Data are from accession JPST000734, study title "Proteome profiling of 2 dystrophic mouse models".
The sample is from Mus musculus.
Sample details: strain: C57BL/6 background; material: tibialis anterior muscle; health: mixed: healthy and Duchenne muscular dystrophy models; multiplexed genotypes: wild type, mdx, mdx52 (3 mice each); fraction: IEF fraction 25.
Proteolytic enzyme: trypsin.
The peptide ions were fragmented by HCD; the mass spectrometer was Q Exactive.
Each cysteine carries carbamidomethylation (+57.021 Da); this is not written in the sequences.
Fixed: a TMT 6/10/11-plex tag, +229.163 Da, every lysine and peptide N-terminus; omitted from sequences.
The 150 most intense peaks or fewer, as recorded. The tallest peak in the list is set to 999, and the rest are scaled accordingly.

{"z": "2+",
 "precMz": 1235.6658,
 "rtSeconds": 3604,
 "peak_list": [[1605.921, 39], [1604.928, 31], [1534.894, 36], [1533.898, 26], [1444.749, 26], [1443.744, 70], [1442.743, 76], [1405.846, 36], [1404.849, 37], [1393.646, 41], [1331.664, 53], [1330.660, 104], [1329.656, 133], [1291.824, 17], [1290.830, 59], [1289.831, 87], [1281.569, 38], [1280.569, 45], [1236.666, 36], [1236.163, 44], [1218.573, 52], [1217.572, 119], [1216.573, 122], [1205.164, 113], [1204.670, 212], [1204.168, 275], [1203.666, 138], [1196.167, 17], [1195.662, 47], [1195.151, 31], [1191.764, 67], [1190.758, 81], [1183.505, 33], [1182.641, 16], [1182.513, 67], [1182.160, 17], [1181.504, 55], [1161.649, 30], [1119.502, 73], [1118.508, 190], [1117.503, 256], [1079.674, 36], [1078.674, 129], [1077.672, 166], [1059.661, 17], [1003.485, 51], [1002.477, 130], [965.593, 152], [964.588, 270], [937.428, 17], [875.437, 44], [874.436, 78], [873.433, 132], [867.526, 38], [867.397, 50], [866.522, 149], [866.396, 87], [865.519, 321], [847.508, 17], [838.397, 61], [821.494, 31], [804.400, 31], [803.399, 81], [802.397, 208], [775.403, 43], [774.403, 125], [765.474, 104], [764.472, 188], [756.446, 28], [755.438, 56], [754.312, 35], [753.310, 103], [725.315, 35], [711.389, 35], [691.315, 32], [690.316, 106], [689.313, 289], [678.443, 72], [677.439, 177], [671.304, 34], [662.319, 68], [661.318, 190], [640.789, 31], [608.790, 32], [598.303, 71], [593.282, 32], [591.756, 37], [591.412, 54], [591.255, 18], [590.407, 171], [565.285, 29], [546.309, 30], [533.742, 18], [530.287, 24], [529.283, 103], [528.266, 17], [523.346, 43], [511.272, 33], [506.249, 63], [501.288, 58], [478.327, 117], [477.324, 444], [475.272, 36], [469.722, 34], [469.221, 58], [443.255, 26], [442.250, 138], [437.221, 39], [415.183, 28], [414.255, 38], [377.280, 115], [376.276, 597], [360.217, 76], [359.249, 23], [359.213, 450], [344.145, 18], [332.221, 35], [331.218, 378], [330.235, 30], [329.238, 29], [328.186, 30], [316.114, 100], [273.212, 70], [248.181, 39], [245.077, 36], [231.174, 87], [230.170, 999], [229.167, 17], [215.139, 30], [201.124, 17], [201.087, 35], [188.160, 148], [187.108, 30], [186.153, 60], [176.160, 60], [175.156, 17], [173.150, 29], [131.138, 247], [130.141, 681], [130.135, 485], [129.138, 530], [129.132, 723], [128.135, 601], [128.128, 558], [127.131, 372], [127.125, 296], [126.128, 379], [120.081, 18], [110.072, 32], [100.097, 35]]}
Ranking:
  EM[Oxidation]SCIAEDVIIVTSSLTK (99%)
Modified residues: oxidation on M2; Chemical formula: C100[13C]8H186N22[15N]2O36S2; Error: +2.4 ppm; Matched intensity: 88%; Protein match: Coatomer subunit gamma-1 (Copg1, Q9QZE5); Protein positions: 94-111; Organism: Mus musculus
Assignments:
* 376.276 = y1
* 477.324 = y2
* 590.407 = y3
* 677.439 = y4
* 764.472 = y5
* 865.519 = y6
* 964.588 = y7
* 1077.672 = y8
* 1190.758 = y9
* 1289.831 = y10
* 1404.849 = y11
* 1533.898 = y12
* 1604.928 = y13
* 359.213 = b1
* 506.249 = b2
* 593.282 = b3
* 753.310 = b4
* 866.396 = b5
* 937.428 = b6
* 1181.504 = b8
* 1280.569 = b9
* 1393.646 = b10
* 359.249 = y1-NH3
* 847.508 = y6-H2O
* 1059.661 = y8-H2O
* 442.250 = b2-CH4SO
* 529.283 = b3-CH4SO
* 689.313 = b4-CH4SO
* 802.397 = b5-CH4SO
* 873.433 = b6-CH4SO
* 1002.477 = b7-CH4SO
* 1117.503 = b8-CH4SO
* 1216.573 = b9-CH4SO
* 1329.656 = b10-CH4SO
* 1442.743 = b11-CH4SO
* 331.218 = a1
* 565.285 = a3
* 725.315 = a4
* 838.397 = a5
* 1203.666 = p-CH4SO²⁺
* 201.087 = int. AE
* 201.124 = int. VT
* 215.139 = int. LT
* 245.077 = int. ED
* 316.114 = int. AED
* 328.186 = int. DVI
* 344.145 = int. EDV
* 415.183 = int. AEDV
* 230.170 = intact tag
* 126.128 = reporter ion
* 127.125 = reporter ion
* 127.131 = reporter ion
* 128.128 = reporter ion
* 128.135 = reporter ion
* 129.132 = reporter ion
* 129.138 = reporter ion
* 130.135 = reporter ion
* 130.141 = reporter ion
* 131.138 = reporter ion
* 231.174 = intact tag M+1
* 332.221 = a1 M+1
* 360.217 = b1 M+1
* 377.280 = y1 M+1
* 443.255 = b2-CH4SO M+1
* 478.327 = y2 M+1
* 530.287 = b3-CH4SO M+1
* 591.412 = y3 M+1
* 678.443 = y4 M+1
* 690.316 = b4-CH4SO M+1
* 691.315 = b4-CH4SO M+2
* 754.312 = b4 M+1
* 765.474 = y5 M+1
* 803.399 = b5-CH4SO M+1
* 804.400 = b5-CH4SO M+2
* 866.522 = y6 M+1
* 867.397 = b5 M+1
* 867.526 = y6 M+2
* 874.436 = b6-CH4SO M+1
* 875.437 = b6-CH4SO M+2
* 965.593 = y7 M+1
* 1003.485 = b7-CH4SO M+1
* 1078.674 = y8 M+1
* 1079.674 = y8 M+2
* 1118.508 = b8-CH4SO M+1
* 1119.502 = b8-CH4SO M+2
* 1182.513 = b8 M+1
* 1191.764 = y9 M+1
* 1204.168 = p-CH4SO²⁺ M+1
* 1204.670 = p-CH4SO²⁺ M+2
* 1205.164 = p-CH4SO²⁺ M+3
* 1217.572 = b9-CH4SO M+1
* 1218.573 = b9-CH4SO M+2
* 1281.569 = b9 M+1
* 1290.830 = y10 M+1
* 1291.824 = y10 M+2
* 1330.660 = b10-CH4SO M+1
* 1331.664 = b10-CH4SO M+2
* 1405.846 = y11 M+1
* 1443.744 = b11-CH4SO M+1
* 1444.749 = b11-CH4SO M+2
* 1534.894 = y12 M+1
* 1605.921 = y13 M+1